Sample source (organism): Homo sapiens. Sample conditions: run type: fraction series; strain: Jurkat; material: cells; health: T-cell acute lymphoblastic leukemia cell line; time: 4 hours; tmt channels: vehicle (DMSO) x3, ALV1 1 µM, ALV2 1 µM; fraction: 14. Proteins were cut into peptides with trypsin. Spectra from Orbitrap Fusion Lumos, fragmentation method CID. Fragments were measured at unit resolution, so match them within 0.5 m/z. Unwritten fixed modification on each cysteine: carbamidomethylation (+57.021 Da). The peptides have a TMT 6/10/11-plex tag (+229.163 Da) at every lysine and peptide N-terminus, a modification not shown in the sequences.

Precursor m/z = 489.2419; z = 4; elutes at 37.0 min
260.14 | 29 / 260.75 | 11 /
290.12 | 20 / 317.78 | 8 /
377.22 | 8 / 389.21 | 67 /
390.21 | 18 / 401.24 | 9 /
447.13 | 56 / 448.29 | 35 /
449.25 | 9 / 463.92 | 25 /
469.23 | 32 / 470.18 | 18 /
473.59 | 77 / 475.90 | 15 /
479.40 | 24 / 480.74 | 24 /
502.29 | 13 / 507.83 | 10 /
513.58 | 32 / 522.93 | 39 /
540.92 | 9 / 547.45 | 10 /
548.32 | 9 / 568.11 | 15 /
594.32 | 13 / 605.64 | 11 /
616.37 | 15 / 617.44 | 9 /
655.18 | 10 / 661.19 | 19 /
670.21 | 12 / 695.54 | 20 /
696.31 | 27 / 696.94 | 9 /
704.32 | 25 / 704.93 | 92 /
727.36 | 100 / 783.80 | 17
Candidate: M[Oxidation]AVSWHHDENLVDR, probability 0.99
Mods: oxidation on M1
Molecular formula: C81[13C]4H129N24[15N]O26S
Theoretical neutral mass: 1952.9366 Da
Backbone bonds with an ion: 8 of 13
Source protein: Alpha-ketoglutarate-dependent dioxygenase FTO (FTO, Q9C0B1)
Location: 226-239
Explained peaks: 290.12 y2, 377.22 b1, 389.21 y3, 390.21 y3 13C, 447.13 b9+++, 502.29 y4, 522.93 b11+++, 547.45 b3, 568.11 y9++, 605.64 b8++, 616.37 y5, 670.21 b9++, 704.32 y11++